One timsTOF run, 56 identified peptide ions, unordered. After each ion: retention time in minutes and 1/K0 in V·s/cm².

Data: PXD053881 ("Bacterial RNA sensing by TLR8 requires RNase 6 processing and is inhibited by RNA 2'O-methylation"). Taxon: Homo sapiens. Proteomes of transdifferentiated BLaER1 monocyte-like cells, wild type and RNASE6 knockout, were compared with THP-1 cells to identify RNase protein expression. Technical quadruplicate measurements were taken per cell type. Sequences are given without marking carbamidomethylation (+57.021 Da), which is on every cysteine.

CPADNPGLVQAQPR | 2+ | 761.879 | 25.4 min | 1.028
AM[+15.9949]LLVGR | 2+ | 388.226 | 54.1 min | 0.747
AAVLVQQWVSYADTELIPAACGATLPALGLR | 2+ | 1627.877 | 95.1 min | 1.515
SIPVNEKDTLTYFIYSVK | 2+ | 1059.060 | 80.7 min | 1.234
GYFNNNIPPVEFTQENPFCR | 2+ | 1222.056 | 83.7 min | 1.282
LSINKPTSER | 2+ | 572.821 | 11.2 min | 0.878
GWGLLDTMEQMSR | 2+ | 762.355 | 84.9 min | 1.009
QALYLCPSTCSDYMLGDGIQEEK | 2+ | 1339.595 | 74.7 min | 1.337
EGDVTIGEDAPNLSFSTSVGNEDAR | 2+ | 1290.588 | 70.9 min | 1.288
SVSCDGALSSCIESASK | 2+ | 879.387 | 40.9 min | 1.062
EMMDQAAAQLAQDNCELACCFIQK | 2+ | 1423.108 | 85.1 min | 1.365
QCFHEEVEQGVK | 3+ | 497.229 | 16.1 min | 0.856
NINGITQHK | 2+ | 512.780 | 7.3 min | 0.844
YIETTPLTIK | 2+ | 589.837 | 48.2 min | 0.911
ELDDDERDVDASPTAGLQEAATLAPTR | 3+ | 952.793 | 68.5 min | 0.989
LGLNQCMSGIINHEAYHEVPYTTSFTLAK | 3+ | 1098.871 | 76.9 min | 1.099
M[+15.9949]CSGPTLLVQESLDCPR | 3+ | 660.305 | 22.9 min | 0.884
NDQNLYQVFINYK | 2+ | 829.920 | 77.4 min | 1.064
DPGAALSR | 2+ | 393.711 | 15.3 min | 0.750
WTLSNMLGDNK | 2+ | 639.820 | 70.6 min | 0.935
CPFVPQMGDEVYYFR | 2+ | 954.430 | 79.5 min | 1.125
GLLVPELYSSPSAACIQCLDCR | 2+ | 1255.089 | 82.9 min | 1.291
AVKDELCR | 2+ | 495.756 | 8.2 min | 0.843
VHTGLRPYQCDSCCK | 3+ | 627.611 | 9.9 min | 0.820
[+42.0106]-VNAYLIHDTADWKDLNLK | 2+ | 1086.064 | 90.2 min | 1.306
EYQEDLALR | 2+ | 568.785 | 34.9 min | 0.894
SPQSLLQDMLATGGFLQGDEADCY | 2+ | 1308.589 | 95.3 min | 1.360
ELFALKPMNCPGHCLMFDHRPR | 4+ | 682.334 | 59.8 min | 0.911
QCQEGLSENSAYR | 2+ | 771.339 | 16.8 min | 0.997
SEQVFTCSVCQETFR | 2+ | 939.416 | 54.4 min | 1.130
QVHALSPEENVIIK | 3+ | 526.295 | 40.8 min | 0.784
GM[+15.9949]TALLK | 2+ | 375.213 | 26.8 min | 0.737
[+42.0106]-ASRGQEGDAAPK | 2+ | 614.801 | 6.3 min | 0.909
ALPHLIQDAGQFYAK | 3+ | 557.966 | 65.1 min | 0.837
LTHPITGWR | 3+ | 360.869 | 23.1 min | 0.695
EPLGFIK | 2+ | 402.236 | 43.4 min | 0.759
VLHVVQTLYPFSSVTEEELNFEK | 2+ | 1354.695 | 84.4 min | 1.393
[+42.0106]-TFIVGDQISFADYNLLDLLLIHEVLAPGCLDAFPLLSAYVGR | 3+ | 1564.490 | 95.5 min | 1.315
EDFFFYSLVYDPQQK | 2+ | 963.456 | 88.4 min | 1.156
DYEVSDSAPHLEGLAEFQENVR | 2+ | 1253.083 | 73.5 min | 1.303
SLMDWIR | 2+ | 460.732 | 74.5 min | 0.804
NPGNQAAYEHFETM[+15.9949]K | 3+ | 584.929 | 22.8 min | 0.844
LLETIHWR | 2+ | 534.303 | 46.6 min | 0.887
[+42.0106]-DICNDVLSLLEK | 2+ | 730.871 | 88.8 min | 0.991
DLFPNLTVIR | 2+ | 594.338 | 82.9 min | 0.878
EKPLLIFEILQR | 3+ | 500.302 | 86.0 min | 0.802
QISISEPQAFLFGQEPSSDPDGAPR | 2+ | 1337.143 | 82.6 min | 1.334
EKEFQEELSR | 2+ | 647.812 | 18.8 min | 0.946
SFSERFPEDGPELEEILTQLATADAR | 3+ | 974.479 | 91.3 min | 1.013
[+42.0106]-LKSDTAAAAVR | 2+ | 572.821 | 14.6 min | 0.888
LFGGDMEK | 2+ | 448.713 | 25.8 min | 0.812
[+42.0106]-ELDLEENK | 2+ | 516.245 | 6.4 min | 0.847
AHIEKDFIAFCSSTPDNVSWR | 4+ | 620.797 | 65.7 min | 0.882
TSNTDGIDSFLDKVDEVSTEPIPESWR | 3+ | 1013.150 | 87.7 min | 1.012
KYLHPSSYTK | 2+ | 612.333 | 7.1 min | 0.928
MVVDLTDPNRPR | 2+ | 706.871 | 35.6 min | 0.999